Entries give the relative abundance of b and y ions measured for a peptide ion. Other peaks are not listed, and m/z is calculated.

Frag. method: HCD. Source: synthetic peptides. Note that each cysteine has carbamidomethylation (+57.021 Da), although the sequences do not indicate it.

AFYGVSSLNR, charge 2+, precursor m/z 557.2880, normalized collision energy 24
175.1190 Th, 2 <y1>; 219.1128 Th, 53 <b2>; 289.1619 Th, 5 <y2>; 338.1928 Th, 3 <y6^2+>; 382.1761 Th, 12 <b3>;
402.2459 Th, 7 <y3>; 439.1976 Th, 21 <b4>; 448.2352 Th, 73 <y8^2+>; 489.2780 Th, 20 <y4>; 521.7695 Th, 7 <y9^2+>;
538.2660 Th, 11 <b5>; 576.3100 Th, 100 <y5>; 625.2980 Th, 2 <b6>; 675.3784 Th, 25 <y6>; 732.3999 Th, 96 <y7>;
895.4632 Th, 77 <y8>

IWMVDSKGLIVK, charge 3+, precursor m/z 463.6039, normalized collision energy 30
147.1128 Th, 37 <y1>; 246.1812 Th, 28 <y2>; 300.1707 Th, 43 <b2>; 329.2365 Th, 3 <y6^2+>; 359.2653 Th, 6 <y3>;
372.7525 Th, 39 <y7^2+>; 430.2660 Th, 18 <y8^2+>; 431.2112 Th, 5 <b3>; 472.3493 Th, 3 <y4>; 479.8002 Th, 37 <y9^2+>;
529.3708 Th, 42 <y5>; 545.3204 Th, 100 <y10^2+>; 638.3601 Th, 58 <y11^2+>; 657.4658 Th, 10 <y6>; 744.4978 Th, 27 <y7>;
859.5247 Th, 73 <y8>; 917.4550 Th, 5 <b8>; 958.5931 Th, 57 <y9>; 1030.5391 Th, 7 <b9>; 1089.6337 Th, 12 <y10>

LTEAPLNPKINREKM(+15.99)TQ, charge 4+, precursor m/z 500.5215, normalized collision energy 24
147.0764 Th, 27 <y1>; 215.1390 Th, 42 <b2>; 395.1595 Th, 2 <y3>; 415.2187 Th, 2 <b4>; 420.8958 Th, 5 <y10^3+>;
458.9101 Th, 1 <y11^3+>; 512.2715 Th, 1 <b5>; 518.2662 Th, 1 <y8^2+>; 528.9557 Th, 100 <y13^3+>; 539.3188 Th, 7 <b10^2+>;
552.6348 Th, 72 <y14^3+>; 584.6539 Th, 4 <b15^3+>; 595.6490 Th, 71 <y15^3+>; 618.3365 Th, 16 <b16^3+>; 629.3315 Th, 71 <y16^3+>;
630.8401 Th, 19 <y10^2+>; 687.8616 Th, 9 <y11^2+>; 744.4036 Th, 7 <y12^2+>; 792.9299 Th, 52 <y13^2+>; 828.4485 Th, 26 <y14^2+>;
892.9698 Th, 2 <y15^2+>

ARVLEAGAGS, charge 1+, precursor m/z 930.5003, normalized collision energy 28
228.1455 Th, 17 <b2>; 327.2139 Th, 14 <b3>; 440.2980 Th, 11 <b4>; 491.2096 Th, 11 <y6>; 569.3406 Th, 100 <b5>;
604.2937 Th, 9 <y7>; 640.3777 Th, 21 <b6>; 697.3992 Th, 17 <b7>; 768.4363 Th, 13 <b8>; 825.4577 Th, 35 <b9>

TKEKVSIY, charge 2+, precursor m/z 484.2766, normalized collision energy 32
182.0812 Th, 100 <y1>; 230.1499 Th, 23 <b2>; 295.1652 Th, 12 <y2>; 337.1976 Th, 4 <b6^2+>; 359.1925 Th, 11 <b3>;
382.1973 Th, 2 <y3>; 393.7396 Th, 8 <b7^2+>; 433.7527 Th, 15 <y7^2+>; 481.2657 Th, 3 <y4>; 487.2875 Th, 9 <b4>;
586.3559 Th, 11 <b5>; 609.3607 Th, 9 <y5>; 673.3879 Th, 23 <b6>; 738.4033 Th, 39 <y6>; 786.4720 Th, 23 <b7>;
866.4982 Th, 3 <y7>

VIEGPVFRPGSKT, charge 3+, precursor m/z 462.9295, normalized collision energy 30
120.0655 Th, 16 <y1>; 213.1598 Th, 64 <b2>; 248.1605 Th, 10 <y2>; 335.1925 Th, 2 <y3>; 342.2024 Th, 4 <b3>;
396.7218 Th, 9 <y7^2+>; 399.2238 Th, 1 <b4>; 446.2560 Th, 4 <y8^2+>; 489.2667 Th, 25 <y5>; 494.7823 Th, 75 <y9^2+>;
523.2931 Th, 100 <y10^2+>; 587.8144 Th, 85 <y11^2+>; 644.3564 Th, 17 <y12^2+>; 645.3679 Th, 30 <y6>; 792.4363 Th, 59 <y7>;
891.5047 Th, 16 <y8>; 988.5574 Th, 9 <y9>; 1045.5789 Th, 12 <y10>; 1174.6215 Th, 3 <y11>

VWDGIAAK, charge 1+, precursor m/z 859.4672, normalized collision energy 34
147.1128 Th, 30 <y1>; 218.1499 Th, 34 <y2>; 286.1550 Th, 48 <b2>; 289.1870 Th, 100 <y3>; 401.1819 Th, 29 <b3>;
402.2711 Th, 20 <y4>; 458.2034 Th, 85 <b4>; 459.2926 Th, 73 <y5>; 571.2875 Th, 20 <b5>; 574.3195 Th, 46 <y6>;
642.3246 Th, 20 <b6>; 713.3617 Th, 11 <b7>; 760.3988 Th, 17 <y7>